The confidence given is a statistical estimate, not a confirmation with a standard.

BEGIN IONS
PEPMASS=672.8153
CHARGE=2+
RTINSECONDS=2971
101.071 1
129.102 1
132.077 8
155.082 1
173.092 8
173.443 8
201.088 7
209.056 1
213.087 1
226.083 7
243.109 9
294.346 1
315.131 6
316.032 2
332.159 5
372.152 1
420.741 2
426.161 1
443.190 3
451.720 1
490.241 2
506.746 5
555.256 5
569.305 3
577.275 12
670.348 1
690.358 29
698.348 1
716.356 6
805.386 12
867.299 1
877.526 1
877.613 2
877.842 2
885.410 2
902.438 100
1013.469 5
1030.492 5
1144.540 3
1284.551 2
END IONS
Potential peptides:
- AENQPDLSREW: 99%
PTMs: none
Chemical formula: C57H85N17O21
Monoisotopic mass: 1343.6106 Da
Error: +4.1 ppm
Cleavages seen: 7 of 10
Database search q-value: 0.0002
Protein match: Protein DOP1B (DOP1B, Q9Y3R5)
Organism: Homo sapiens
Neutral mass: 1343.616 Da
Order taken from the database: A1-E2, R9-W11
Fragment ions: 902.438 (y7), 690.358 (y5), 577.275 (y4), 805.386 (y6), 243.109 (internal NQ), 173.092 (a2), 201.088 (b2), 315.131 (b3), 1013.469 (y8-NH3), 1030.492 (y8), 506.746 (y8-H2O(2+)), 1144.540 (y9), 569.305 (internal PDLSR), 443.190 (b4), 490.241 (y3), 885.410 (y7-NH3), 372.152 (internal ENQ), 698.348 (internal PDLSRE), 451.720 (y7(2+)), 213.087 (internal PD), 426.161 (b4-NH3), 101.071 (Imm-Q)

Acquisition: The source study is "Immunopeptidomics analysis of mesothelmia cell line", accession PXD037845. Biological source: Homo sapiens. No enzymatic digestion preceded the measurement of these peptides. Spectrometer: Orbitrap Fusion.